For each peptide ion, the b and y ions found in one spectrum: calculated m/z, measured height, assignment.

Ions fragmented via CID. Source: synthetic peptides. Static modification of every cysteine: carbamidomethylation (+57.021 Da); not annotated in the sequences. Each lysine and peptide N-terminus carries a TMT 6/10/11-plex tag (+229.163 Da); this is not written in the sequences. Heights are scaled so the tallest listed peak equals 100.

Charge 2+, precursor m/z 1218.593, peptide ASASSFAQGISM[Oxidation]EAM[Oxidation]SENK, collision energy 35
```text
633.34 : 16.7 (b5+)
706.39 : 16.7 (y4+)
780.41 : 16.7 (b6+)
851.45 : 33.3 (b7+)
924.47 : 16.7 (y6+)
979.50 : 50.0 (b8+)
989.46 : 16.7 (y16++)
1036.53 : 33.3 (b9+)
1053.51 : 33.3 (y7+)
1149.61 : 83.3 (b10+)
1200.54 : 100.0 (y8+)
1287.58 : 33.3 (y9+)
1457.68 : 33.3 (y11+)
1512.72 : 16.7 (b13+)
```

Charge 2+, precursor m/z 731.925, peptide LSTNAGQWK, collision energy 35
```text
343.25 : 45.0 (b1+)
376.28 : 58.0 (y1+)
430.29 : 26.0 (b2+)
517.29 : 3.0 (y7++)
531.33 : 25.0 (b3+)
560.80 : 5.0 (y8++)
562.36 : 69.0 (y2+)
645.38 : 43.0 (b4+)
690.41 : 16.0 (y3+)
716.41 : 45.0 (b5+)
747.44 : 60.0 (y4+)
773.44 : 24.0 (b6+)
818.47 : 42.0 (y5+)
901.49 : 59.0 (b7+)
932.52 : 30.0 (y6+)
1033.56 : 42.0 (y7+)
1087.57 : 44.0 (b8+)
1120.59 : 100.0 (y8+)
```

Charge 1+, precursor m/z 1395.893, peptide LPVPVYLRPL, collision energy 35
```text
440.31 : 5.0 (b2+)
498.34 : 2.0 (y4+)
539.38 : 38.0 (b3+)
636.43 : 32.0 (b4+)
661.40 : 7.0 (y5+)
735.50 : 34.0 (b5+)
760.47 : 40.0 (y6+)
857.52 : 18.0 (y7+)
898.56 : 36.0 (b6+)
956.59 : 2.0 (y8+)
1011.64 : 39.0 (b7+)
1053.65 : 77.0 (y9+)
1167.75 : 85.0 (b8+)
1264.80 : 100.0 (b9+)
```